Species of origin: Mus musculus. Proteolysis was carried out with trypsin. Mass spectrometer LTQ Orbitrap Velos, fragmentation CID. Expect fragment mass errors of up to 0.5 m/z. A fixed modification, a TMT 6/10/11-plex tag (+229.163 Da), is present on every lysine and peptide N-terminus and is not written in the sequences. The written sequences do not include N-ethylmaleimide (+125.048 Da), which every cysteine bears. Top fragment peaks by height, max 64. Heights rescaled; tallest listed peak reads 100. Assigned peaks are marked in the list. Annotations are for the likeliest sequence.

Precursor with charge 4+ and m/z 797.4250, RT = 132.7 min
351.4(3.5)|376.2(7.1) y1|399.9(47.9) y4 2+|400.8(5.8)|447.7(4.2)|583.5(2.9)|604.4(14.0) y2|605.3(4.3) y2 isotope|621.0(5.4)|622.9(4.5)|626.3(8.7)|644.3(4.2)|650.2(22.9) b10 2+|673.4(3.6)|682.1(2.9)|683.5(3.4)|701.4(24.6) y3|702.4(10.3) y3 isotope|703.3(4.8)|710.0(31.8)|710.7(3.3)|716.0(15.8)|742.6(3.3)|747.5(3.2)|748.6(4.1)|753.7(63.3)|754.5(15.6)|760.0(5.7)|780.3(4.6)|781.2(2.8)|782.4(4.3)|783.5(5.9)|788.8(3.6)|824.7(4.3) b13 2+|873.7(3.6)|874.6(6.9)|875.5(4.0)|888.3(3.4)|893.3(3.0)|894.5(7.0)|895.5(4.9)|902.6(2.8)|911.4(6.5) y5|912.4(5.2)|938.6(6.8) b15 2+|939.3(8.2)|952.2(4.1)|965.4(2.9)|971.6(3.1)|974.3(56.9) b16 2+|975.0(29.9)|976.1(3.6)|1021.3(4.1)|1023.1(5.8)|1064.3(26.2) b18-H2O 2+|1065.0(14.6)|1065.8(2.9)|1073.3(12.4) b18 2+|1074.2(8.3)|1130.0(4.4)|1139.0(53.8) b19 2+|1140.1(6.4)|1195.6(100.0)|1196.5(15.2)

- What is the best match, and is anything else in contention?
  LDGHELPPPISFDVEAPTMLPPCK (99%)